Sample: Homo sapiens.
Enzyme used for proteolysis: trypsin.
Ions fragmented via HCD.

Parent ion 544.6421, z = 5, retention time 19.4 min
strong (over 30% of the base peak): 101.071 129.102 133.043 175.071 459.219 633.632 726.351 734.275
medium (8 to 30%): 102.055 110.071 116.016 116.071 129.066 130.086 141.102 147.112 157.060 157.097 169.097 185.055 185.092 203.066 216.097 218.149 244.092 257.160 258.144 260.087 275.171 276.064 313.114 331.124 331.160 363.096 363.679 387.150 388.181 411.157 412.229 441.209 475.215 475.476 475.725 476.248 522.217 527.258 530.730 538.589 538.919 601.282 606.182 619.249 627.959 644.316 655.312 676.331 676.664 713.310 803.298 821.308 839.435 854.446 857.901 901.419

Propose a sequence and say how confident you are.
  KSDGAC[Carbamidomethyl]DSPSSDKENSSQIAQDHQK (confidence 0.99)

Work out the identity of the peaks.
* 101.07 = imm. Q
* 102.06 = imm. E
* 110.07 = imm. H
* 129.10 = y1-H2O
* 130.09 = y1-NH3
* 133.04 = imm. C(cam)
* 147.11 = y1
* 244.09 = internal-DGA
* 257.16 = y2-H2O
* 258.14 = y2-NH3
* 260.09 = internal-SDG
* 275.17 = y2
* 313.11 = internal-ENS-H2O
* 331.12 = internal-ENS
* 331.16 = b3
* 363.10 = internal-C[Carbamidomethyl]DS
* 363.68 = y6^2
* 387.15 = internal-DSPS
* 388.18 = b4
* 411.16 = b8^2
* 412.23 = y3
* 441.21 = b5-H2O
* 459.22 = b5
* 527.26 = y4
* 601.28 = y16^3
* 619.25 = b6
* 633.63 = y17^3
* 655.31 = y5
* 726.35 = y6
* 734.28 = b7
* 803.30 = b8-H2O
* 821.31 = b8
* 839.44 = y7
* 857.90 = y15^2
* 901.42 = y16^2